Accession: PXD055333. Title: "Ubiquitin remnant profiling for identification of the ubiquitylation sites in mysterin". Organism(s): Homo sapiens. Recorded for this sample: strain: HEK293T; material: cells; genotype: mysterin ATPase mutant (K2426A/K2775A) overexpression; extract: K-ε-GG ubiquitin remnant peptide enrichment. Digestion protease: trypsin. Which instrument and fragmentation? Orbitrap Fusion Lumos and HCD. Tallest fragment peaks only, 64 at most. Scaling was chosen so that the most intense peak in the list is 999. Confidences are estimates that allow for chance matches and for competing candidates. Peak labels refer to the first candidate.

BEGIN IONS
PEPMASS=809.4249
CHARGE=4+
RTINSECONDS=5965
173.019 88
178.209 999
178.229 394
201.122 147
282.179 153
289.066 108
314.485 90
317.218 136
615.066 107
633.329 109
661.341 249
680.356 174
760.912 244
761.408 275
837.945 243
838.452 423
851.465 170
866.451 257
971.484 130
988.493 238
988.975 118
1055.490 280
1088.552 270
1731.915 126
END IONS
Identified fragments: 317.218 y3 +LGK; 680.356 y6 +YAE; 971.484 y8 +YQ; 760.912 y12++; 837.945 y14++ +PG; 1731.915 y15 +G; 866.451 y15++; 988.493 y17++ +DE; 1088.552 y19++ +SL; 201.122 b2 +LS; 282.179 b3-H2O; 661.341 PATFML internal; 761.408 y12++ isotope; 838.452 y14++ isotope
Best hit: LSVPATFMLVSLDEGPGPPIK[GG]YQYAELGK
Estimated probability: 90%
PTMs: a diglycine remnant of ubiquitin on K21; Formula: C149H232N34O44S; Precursor mass error: +0.7 ppm; Explained intensity: 55%; Cleavages seen: 9 of 28; Organism: Homo sapiens; Stretches of unproven order: L1-S2, V3-V10, S11-L12, D13-E14, P16-G17, P18-K21, Y22-Q23, Y24-E26, L27-K29